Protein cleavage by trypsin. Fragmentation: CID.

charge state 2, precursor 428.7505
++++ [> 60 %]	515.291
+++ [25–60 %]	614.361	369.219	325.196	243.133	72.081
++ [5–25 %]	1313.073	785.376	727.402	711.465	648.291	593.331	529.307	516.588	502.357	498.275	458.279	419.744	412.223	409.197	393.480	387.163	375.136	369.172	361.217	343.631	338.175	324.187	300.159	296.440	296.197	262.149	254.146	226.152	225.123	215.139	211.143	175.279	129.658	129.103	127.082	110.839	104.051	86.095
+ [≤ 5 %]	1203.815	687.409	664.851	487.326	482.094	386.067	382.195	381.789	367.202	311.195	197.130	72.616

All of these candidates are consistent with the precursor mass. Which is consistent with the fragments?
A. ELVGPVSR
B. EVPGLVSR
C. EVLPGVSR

A fits best.

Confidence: 99%
Explained peaks: 72.081 (immonium V) | 86.095 (immonium L/I) | 215.139 (a2) | 225.123 (b2-H2O) | 243.133 (b2) | 254.146 (internal VGP) | 262.149 (y2) | 324.187 (b3-H2O) | 361.217 (y3) | 419.744 (p-H2O^2) | 515.291 (y5) | 614.361 (y6)